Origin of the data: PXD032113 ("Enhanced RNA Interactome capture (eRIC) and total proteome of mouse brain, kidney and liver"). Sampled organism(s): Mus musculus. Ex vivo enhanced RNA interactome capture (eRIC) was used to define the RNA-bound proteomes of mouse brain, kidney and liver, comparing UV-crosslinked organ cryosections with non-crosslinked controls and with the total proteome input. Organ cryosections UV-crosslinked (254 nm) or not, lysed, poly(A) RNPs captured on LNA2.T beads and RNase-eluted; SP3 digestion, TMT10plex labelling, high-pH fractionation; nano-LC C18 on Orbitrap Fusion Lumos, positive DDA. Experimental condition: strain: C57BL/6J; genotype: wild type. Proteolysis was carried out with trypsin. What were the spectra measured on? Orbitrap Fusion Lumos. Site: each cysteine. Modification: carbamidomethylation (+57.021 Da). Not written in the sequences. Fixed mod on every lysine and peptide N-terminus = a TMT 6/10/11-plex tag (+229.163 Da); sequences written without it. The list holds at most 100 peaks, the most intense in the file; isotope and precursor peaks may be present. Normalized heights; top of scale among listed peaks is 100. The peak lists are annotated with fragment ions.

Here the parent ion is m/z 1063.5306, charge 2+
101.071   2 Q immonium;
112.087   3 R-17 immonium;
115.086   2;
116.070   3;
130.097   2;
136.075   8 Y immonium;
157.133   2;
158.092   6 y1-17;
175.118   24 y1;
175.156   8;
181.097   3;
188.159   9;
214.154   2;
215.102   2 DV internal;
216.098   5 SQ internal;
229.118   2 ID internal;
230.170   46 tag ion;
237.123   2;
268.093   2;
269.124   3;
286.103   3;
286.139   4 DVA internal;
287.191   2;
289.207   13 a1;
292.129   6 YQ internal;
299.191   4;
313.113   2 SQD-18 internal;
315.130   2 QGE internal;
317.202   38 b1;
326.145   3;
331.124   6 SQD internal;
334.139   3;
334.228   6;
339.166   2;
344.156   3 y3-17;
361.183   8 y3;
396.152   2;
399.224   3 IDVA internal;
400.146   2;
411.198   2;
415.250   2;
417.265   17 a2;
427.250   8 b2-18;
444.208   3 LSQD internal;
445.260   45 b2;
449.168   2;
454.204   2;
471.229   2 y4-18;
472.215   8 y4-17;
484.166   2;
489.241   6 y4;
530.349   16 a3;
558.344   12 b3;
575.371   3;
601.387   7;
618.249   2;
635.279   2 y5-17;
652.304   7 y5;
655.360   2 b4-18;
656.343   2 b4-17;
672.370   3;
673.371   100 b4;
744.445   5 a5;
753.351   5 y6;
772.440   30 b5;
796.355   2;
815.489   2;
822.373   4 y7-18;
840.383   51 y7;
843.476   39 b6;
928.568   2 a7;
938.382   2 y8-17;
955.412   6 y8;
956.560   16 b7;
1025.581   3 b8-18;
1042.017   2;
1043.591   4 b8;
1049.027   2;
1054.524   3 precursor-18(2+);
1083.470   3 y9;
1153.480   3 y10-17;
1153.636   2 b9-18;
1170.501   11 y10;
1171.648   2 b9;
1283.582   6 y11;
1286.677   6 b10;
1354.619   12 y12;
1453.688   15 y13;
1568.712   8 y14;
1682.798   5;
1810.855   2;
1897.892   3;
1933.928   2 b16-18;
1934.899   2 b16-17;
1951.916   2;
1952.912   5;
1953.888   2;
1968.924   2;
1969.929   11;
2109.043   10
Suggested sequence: SQIDVALSQDSTYQGER
Assignment confidence: firm
PTMs: only the fixed ones
Formula: C86[13C]4H145N24[15N]O34
Monoisotopic mass: 2125.0490 Da
Error: -1.1 ppm
Share of listed intensity explained: 82%
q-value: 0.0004
Measured neutral mass: 2125.047 Da
Order taken from the database: G15-E16